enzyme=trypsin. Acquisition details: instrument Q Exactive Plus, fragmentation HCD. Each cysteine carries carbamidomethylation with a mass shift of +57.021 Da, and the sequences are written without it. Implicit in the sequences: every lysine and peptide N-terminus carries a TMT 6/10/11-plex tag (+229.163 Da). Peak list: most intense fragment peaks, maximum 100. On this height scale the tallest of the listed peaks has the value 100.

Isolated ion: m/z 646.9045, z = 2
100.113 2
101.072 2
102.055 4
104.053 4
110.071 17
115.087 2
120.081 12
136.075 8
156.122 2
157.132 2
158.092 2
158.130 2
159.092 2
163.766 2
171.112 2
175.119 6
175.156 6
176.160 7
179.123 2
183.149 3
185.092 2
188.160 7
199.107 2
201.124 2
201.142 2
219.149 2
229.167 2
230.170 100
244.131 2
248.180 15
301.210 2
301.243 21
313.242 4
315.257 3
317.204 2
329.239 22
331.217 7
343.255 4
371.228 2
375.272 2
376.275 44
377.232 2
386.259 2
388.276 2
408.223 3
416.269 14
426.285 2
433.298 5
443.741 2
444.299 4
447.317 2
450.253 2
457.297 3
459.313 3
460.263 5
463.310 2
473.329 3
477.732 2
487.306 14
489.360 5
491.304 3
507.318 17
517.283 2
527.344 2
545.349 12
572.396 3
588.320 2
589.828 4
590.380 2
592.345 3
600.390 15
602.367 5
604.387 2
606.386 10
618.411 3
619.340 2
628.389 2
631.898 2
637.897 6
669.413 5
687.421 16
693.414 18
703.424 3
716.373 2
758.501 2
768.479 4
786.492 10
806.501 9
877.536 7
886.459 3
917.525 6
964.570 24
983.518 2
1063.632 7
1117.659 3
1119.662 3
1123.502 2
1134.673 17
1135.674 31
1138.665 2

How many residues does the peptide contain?
Number of residues: 8.

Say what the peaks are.
376.275 (y1 +K), 507.318 (y2 +M), 606.386 (y3 +V), 693.414 (y4 +S), 806.501 (y5 +L), 877.536 (y6 +A), 964.570 (y7 +S), 329.239 (b1 +V), 416.269 (b2 +S), 487.306 (b3 +A), 600.390 (b4 +L), 687.421 (b5 +S), 786.492 (b6 +V), 917.525 (b7 +M), 669.413 (b5-H2O), 768.479 (b6-H2O), 301.243 (a1), 388.276 (a2), 459.313 (a3), 572.396 (a4), 758.501 (a6), 637.897 (parent-H2O 2+), 371.228 (int. ALSV), 104.053 (M immonium), 230.170 (intact tag)

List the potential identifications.
VSALSVMK
Chance of being right: 99%
Other candidates: n/a

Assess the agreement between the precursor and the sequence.
By calculation the m/z is 646.9042, which means an error of +0.4 ppm.